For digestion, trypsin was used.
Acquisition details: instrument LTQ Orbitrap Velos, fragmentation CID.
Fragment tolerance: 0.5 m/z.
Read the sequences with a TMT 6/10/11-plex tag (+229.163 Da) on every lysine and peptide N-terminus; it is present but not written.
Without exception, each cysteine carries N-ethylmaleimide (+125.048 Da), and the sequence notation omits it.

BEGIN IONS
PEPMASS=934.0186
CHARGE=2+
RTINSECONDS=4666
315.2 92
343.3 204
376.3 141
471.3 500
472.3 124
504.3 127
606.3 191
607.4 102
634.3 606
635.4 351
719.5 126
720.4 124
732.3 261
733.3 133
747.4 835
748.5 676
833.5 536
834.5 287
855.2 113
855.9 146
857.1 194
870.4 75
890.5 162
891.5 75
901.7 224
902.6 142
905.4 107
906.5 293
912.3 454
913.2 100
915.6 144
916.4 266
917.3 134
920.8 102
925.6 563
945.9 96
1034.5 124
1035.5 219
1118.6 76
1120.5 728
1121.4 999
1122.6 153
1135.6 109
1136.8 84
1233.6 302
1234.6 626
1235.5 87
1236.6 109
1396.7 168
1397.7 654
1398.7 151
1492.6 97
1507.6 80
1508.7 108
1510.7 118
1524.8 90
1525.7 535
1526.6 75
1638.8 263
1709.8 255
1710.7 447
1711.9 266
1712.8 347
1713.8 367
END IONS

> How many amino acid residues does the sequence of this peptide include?
10 residues.

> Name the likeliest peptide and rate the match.
LQYLWTTCQK (prob. 0.99)

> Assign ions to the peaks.
  376.3 y1
  504.3 y2
  732.3 y3
  833.5 y4
  1120.5 y6
  1233.6 y7
  1396.7 y8
  1524.8 y9
  343.3 b1
  471.3 b2
  634.3 b3
  747.4 b4
  1034.5 b6
  1135.6 b7
  1507.6 y9-NH3
  915.6 b5-H2O
  1118.6 b7-NH3
  315.2 a1
  606.3 a3
  719.5 a4
  916.4 b5-NH3 or y5-H2O
  472.3 b2 13C
  733.3 y3 13C
  834.5 y4 13C

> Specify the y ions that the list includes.
y1, y2, y3, y4, y6, y7, y8 and y9.

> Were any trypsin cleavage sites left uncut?
The peptide contains none.

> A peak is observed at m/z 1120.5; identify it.
The identity of the m/z 1120.5 peak is y6: the last 6 residues (WTTCQK), charge 1+.

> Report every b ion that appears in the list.
b1, b2, b3, b4, b6 and b7.